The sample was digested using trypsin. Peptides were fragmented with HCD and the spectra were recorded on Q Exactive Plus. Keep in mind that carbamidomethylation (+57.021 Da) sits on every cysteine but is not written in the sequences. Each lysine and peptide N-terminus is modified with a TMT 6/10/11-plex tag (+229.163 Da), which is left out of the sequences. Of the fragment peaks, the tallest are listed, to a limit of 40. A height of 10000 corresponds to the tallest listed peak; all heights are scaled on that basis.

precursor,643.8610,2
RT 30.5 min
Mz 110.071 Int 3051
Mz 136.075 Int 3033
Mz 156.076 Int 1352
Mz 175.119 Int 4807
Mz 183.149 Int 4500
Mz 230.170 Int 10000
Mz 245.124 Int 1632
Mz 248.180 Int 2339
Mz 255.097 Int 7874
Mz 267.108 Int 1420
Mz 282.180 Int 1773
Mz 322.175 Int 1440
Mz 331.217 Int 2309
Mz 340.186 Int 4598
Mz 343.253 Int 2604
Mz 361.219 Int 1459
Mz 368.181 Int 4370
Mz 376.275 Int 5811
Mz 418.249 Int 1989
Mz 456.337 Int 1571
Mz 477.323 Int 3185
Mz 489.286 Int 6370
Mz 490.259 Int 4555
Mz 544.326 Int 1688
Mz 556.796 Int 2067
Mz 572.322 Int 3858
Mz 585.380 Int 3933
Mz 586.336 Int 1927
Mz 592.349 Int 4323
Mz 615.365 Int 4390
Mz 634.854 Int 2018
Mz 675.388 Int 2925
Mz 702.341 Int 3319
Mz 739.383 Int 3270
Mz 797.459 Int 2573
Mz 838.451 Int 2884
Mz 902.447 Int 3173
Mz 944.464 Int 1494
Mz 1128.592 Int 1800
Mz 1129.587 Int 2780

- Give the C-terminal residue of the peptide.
  Arginine, written R.

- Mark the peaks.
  {"230.17": "intact tag", "175.12": "y1", "340.19": "internal-LEP", "490.26": "y4", "585.38": "b3", "702.34": "y6", "343.25": "b1", "797.46": "b5", "634.85": "prec-H2O^2+", "245.12": "y2-NH3", "456.34": "b2", "944.46": "y8", "361.22": "y3", "322.18": "internal-LEP-H2O"}

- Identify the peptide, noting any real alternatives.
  {"LLEPDEVSR": "99%"}

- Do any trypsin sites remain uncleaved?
  Zero.